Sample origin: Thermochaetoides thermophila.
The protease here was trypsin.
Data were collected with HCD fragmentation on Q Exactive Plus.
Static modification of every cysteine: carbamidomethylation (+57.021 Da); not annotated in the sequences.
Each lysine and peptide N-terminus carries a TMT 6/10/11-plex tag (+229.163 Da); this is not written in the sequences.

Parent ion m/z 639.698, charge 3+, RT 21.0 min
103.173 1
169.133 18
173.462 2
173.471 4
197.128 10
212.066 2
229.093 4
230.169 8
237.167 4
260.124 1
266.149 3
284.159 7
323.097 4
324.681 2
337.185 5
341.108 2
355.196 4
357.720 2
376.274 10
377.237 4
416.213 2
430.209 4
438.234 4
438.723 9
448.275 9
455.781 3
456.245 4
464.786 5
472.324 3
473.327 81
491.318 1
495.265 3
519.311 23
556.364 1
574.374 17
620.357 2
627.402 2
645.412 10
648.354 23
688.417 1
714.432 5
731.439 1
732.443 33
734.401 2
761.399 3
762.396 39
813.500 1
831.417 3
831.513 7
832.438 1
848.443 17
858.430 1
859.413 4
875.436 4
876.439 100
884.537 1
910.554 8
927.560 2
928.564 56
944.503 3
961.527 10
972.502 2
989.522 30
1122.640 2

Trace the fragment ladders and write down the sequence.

Precursor m/z 639.698 at 3+ works out to 1916.072 Da neutral mass.

y-ion series, C-terminus onward, starting at 19.018 (water plus a proton):
y1 376.274: +357.256 = K(+229.16)
y2 473.327: +97.053 = P
y3 574.374: +101.047 = T
y4 645.412: +71.038 = A
y5 732.443: +87.031 = S
y6 831.513: +99.070 = V
y7 928.564: +97.051 = P
Last y ion to whole peptide (MH+): 988.52 = an unread stretch

b ladder, starting at 1.007 for a proton, read from the N-terminus:
b1 377.237: +376.230 = F with the terminal +229.16
b2 448.275: +71.038 = A
b3 519.311: +71.036 = A
b4 648.354: +129.043 = E
b5 762.396: +114.042 = N
b6 876.439: +114.043 = N
b7 989.522: +113.083 = L/I

The peptide matched here is FAAENNIPVSATPK; its mass is calculated as 1916.077 Da. Caveat: nothing in these steps tells L from I.

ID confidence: near certain, 99%
What each peak is: {"376.27": "y1+", "473.33": "y2+", "237.17": "y2++", "574.37": "y3+", "645.41": "y4+", "732.44": "y5+", "831.51": "y6+", "928.56": "y7+", "464.79": "y7++", "377.24": "b1+", "448.28": "b2+", "519.31": "b3+", "648.35": "b4+", "762.40": "b5+", "876.44": "b6+", "989.52": "b7+", "556.36": "y3-H2O+", "627.40": "y4-H2O+", "714.43": "y5-H2O+", "357.72": "y5-H2O++", "813.50": "y6-H2O+", "910.55": "y7-H2O+", "455.78": "y7-H2O++", "858.43": "b6-H2O+", "859.41": "b6-NH3+", "972.50": "b7-NH3+", "491.32": "a3+", "620.36": "a4+", "734.40": "a5+", "848.44": "a6+", "961.53": "a7+", "169.13": "internal-PV-CO", "197.13": "internal-PV", "229.09": "internal-NN", "260.12": "internal-SAT", "266.15": "internal-PVS-H2O", "284.16": "internal-PVS", "355.20": "internal-PVSA", "456.25": "internal-PVSAT", "230.17": "cleaved tag"}